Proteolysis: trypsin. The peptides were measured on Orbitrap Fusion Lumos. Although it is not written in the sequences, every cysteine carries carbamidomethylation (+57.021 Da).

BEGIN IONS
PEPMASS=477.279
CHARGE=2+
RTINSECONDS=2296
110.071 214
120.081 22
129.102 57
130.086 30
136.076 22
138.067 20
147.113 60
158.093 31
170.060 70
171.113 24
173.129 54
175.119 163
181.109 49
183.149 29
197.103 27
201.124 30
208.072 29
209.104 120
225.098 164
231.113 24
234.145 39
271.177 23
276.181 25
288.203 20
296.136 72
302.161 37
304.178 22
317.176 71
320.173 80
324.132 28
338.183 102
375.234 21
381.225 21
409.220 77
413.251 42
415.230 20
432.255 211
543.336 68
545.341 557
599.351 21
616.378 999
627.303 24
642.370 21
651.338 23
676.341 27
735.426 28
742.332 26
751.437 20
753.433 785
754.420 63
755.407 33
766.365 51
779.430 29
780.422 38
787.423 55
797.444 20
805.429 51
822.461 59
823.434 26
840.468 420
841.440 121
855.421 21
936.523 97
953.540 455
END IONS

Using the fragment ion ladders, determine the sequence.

The precursor at m/z 477.279, charge 2+, has a neutral mass of 952.543 Da.

Start at 19.018 (water plus a proton) and follow the y series from the C-terminus:
y1 175.119: +156.101 = R
y2 288.203: +113.084 = L/I
y3 375.234: +87.031 = S
y4 432.255: +57.021 = G
y5 545.341: +113.086 = L/I
y6 616.378: +71.037 = A
y7 753.433: +137.055 = H
y8 840.468: +87.035 = S
From: last y ion; to: whole peptide (MH+); difference: 113.08 = L/I

b ladder from the N-terminus, baseline proton = 1.007:
b2 201.124: +200.117 = tentatively L/I + S, or T + V, order unknown
b3 338.183: +137.059 = H
b4 409.220: +71.037 = A

Sequence matched: ISHALGSIR (theoretical mass 952.545 Da). The ladders do not distinguish L from I.

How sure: very high, 99%
Assigned peaks:
110.071 → imm(H)
158.093 → y1-NH3+
171.113 → internal LG
173.129 → a2+
175.119 → y1+
181.109 → internal HA-CO
197.103 → internal SH-CO
201.124 → b2+
209.104 → internal HA
225.098 → internal SH
271.177 → y2-NH3+
288.203 → y2+
296.136 → internal SHA
320.173 → b3-H2O+
338.183 → b3+
375.234 → y3+
381.225 → a4+
409.220 → b4+
415.230 → y4-NH3+
432.255 → y4+
545.341 → y5+
599.351 → y6-NH3+
616.378 → y6+
735.426 → y7-H2O+
753.433 → y7+
822.461 → y8-H2O+
840.468 → y8+